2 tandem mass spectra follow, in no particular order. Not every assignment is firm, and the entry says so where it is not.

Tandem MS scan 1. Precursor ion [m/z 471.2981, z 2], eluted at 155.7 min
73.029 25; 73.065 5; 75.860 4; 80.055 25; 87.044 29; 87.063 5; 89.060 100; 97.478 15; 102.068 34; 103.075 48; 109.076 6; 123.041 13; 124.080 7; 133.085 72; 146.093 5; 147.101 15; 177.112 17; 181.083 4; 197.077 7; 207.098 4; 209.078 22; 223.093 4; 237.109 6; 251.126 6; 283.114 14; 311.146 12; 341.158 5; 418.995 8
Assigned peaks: none made
Interpretation: none found

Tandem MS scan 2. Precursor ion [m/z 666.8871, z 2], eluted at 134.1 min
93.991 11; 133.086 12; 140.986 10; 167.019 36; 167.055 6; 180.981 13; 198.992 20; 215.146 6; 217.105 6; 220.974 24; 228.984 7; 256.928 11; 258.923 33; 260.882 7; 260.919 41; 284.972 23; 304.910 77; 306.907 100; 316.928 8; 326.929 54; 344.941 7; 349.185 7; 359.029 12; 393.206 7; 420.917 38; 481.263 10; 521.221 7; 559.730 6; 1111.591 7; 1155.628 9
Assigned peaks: none made
Interpretation: unknown

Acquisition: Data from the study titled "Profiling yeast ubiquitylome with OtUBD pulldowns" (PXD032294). Sample from Saccharomyces cerevisiae. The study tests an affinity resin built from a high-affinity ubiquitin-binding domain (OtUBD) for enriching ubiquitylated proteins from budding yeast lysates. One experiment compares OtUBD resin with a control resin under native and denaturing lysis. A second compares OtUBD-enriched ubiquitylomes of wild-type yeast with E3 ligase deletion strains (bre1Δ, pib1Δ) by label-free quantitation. Protein cleavage by trypsin. Instrument of acquisition: Q Exactive.